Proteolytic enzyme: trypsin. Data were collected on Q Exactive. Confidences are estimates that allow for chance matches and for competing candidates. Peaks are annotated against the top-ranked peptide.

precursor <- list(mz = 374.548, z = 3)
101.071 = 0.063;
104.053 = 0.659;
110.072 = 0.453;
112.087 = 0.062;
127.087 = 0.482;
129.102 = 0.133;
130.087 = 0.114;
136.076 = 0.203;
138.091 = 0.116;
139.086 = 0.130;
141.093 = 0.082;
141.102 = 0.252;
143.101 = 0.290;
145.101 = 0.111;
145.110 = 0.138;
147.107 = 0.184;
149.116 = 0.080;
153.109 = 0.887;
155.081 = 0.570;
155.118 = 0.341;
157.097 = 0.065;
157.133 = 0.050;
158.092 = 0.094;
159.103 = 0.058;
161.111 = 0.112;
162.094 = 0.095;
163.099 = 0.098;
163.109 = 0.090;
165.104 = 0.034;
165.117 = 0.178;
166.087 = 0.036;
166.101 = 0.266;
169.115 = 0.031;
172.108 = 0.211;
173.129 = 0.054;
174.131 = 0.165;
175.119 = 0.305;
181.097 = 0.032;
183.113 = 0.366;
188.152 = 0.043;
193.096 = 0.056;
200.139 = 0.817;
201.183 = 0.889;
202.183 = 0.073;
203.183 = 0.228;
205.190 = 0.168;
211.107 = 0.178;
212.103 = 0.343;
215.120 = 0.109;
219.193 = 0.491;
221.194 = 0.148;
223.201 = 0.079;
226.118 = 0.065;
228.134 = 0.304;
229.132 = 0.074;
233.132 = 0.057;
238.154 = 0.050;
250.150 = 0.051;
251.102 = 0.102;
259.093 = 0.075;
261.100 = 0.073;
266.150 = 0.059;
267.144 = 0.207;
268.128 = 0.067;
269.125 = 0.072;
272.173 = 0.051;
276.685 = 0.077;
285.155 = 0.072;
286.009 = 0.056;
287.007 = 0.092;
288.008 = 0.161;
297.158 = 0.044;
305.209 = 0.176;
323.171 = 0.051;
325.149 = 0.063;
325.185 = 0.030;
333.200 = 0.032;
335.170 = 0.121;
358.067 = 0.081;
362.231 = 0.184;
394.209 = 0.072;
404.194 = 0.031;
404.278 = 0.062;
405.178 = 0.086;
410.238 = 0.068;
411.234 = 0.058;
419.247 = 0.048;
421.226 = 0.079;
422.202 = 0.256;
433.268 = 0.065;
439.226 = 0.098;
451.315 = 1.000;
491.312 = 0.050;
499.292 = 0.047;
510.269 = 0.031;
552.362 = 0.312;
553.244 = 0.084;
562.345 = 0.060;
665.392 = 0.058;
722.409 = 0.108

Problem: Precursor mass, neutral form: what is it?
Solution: Using (m/z − 1.00728) × 3, the mass is 1120.622 Da.

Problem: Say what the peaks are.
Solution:
- y1 +K(+304.21), 451.315
- y2 +T, 552.362
- y2++, 276.685
- y5++ +PGM, 419.247
- b2 +NL, 228.134
- b3 +G, 285.155
- b5 +PG, 439.226
- y3-H2O, 665.392
- y3-H2O++, 333.200
- y4-H2O, 722.409
- y5-H2O++, 410.238
- b2-NH3, 211.107
- b3-H2O, 267.144
- b3-NH3, 268.128
- b5-NH3, 422.202
- b6-NH3, 553.244
- a2, 200.139
- a5, 411.234
- int(GPG), 212.103
- int(LGPG), 325.185
- imm. M, 104.053
- whole tag, 305.209

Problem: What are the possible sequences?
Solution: NLGPGMTK(+304.21) 95%

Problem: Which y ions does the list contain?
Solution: y1, y2 and y5.